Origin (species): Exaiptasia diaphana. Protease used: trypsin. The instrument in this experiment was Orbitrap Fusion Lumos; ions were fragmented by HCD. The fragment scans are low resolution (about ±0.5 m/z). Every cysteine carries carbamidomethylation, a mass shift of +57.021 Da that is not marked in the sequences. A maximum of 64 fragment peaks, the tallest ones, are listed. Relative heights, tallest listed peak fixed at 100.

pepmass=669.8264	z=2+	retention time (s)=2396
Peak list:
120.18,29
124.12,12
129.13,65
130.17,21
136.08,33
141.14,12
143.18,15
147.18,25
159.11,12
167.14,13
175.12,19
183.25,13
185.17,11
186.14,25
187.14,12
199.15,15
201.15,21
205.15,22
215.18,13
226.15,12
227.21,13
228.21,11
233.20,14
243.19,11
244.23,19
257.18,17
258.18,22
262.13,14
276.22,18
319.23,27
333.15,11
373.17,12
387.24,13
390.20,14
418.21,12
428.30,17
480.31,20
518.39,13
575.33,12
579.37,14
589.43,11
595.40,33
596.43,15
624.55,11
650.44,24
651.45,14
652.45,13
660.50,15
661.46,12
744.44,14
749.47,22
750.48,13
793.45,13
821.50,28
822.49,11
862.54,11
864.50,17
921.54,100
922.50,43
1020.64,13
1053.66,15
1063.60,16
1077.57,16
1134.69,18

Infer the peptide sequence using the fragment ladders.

The neutral mass calculated from the precursor m/z 669.8264 and charge 2+ is 1337.638 Da.

y series, reading in from the C-terminus, initial value water plus a proton (19.018):
y1 175.12: +156.10 = R
y2 262.13: +87.01 = S
y3 333.15: +71.02 = A
y4 480.31: +147.16 = F
y5 579.37: +99.06 = V
y6 650.44: +71.07 = A
y7 749.47: +99.03 = V
y8 864.50: +115.03 = D
y9 921.54: +57.04 = G
y10 1020.64: +99.10 = V
y11 1134.69: +114.05 = N
From the last y ion to the intact peptide (MH+): 203.96 = possibly F + G, or G + M(+15.99) (order not shown)

b ladder from the N-terminus, baseline proton = 1.007:
b2 205.15: +204.14 = possibly F + G, or G + M(+15.99) (order not shown)
b3 319.23: +114.08 = N
b4 418.21: +98.98 = V
b? 1077.57: +659.36 = a gap, not read here
Gap from the last b ion to MH+ - H2O: 243.06 = possibly D + K/Q, or E + N, or G + W, or R + S (order not shown)

Combined: [gap 204.14]NVGDVAVFASR. These steps give only the mass of each gap.

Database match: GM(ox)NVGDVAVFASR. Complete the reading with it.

Gap 204.14 -> GM(ox) (204.057)
Whole peptide: calculated 1337.640 Da, measured 1337.638.

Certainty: almost certain, 99%
Assignments: y1 = 175.12; y2 = 262.13; y3 = 333.15; y4 = 480.31; y5 = 579.37; y6 = 650.44; y7 = 749.47; y8 = 864.50; y9 = 921.54; y10 = 1020.64; y11 = 1134.69; b2 = 205.15; b3 = 319.23; b4 = 418.21; b11 = 1077.57; y2-H2O = 244.23; a4 = 390.20; imm(F) = 120.18; y7 13C = 750.48; y9 13C = 922.50